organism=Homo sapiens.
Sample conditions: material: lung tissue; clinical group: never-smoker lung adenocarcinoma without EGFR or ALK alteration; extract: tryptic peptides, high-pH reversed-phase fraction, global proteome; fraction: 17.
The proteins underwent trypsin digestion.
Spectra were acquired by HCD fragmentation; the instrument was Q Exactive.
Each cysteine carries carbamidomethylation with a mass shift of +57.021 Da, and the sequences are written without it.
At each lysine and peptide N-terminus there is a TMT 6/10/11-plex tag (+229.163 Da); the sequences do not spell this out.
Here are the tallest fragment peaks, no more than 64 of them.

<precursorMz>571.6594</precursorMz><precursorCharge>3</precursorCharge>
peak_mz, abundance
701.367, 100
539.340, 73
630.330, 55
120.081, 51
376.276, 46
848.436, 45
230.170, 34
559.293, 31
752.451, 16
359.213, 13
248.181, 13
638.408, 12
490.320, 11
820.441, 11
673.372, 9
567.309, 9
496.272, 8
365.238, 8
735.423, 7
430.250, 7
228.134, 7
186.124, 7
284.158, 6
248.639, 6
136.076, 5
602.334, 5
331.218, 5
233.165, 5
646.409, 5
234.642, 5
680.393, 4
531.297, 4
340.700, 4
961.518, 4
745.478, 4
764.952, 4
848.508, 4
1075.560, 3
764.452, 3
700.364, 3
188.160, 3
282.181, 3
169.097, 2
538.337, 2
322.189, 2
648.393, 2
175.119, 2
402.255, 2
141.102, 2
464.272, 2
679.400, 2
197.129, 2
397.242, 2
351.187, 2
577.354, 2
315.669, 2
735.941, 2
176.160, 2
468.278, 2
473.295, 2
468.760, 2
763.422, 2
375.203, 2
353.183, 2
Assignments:
  376.276 y1 +K
  539.340 y2 +Y
  638.408 y3 +V
  752.451 y4 +N
  359.213 b1 +E
  430.250 b2 +A
  559.293 b3 +E
  630.330 b4 +A
  701.367 b5 +A
  848.436 b6 +F
  961.518 b7 +L
  1075.560 b8 +N
  735.423 y4-NH3
  848.508 y5-NH3
  331.218 a1
  402.255 a2
  531.297 a3
  602.334 a4
  673.372 a5
  820.441 a6
  228.134 int LN
  375.203 int FLN
  120.081 immonium F
  136.076 immonium Y
  230.170 whole tag
ID: EAEAAFLNVYK (prob. 99%)
Molecular formula: C74[13C]8H127N15[15N]2O22; Explained intensity: 79%; Neutral mass: 1711.956 Da